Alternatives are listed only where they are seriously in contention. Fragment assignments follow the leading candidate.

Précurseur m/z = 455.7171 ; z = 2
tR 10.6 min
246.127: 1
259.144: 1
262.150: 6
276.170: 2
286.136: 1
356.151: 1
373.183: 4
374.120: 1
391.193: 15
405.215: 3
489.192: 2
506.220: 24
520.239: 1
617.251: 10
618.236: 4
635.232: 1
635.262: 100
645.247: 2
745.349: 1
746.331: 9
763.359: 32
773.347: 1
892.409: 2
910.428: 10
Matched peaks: 262.150 y2 +SR, 391.193 y3 +E, 506.220 y4 +D, 635.262 y5 +E, 763.359 y6 +K, 276.170 b2 +FK, 405.215 b3 +E, 520.239 b4 +D, 373.183 y3-18, 489.192 y4-17, 617.251 y5-18, 618.236 y5-17, 745.349 y6-18, 746.331 y6-17, 259.144 b2-17, 910.428 p, 374.120 int. EDE
Peptide matches:
  FKEDESR: 0.99
PTMs: none
Molecular formula: C38H59N11O15
Explained intensity: 96%
Bonds covered: 5 of 6
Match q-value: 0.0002
Order taken from the database: S6-R7

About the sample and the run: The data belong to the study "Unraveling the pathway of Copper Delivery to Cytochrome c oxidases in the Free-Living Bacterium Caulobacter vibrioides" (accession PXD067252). Biological source: Caulobacter vibrioides NA1000. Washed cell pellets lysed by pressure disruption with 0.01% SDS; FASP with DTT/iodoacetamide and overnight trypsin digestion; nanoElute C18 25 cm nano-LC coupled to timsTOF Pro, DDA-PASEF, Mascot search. Experimental condition: strain: NA1000; material: whole cells. The protease here was trypsin. The mass spectrometer was timsTOF Pro.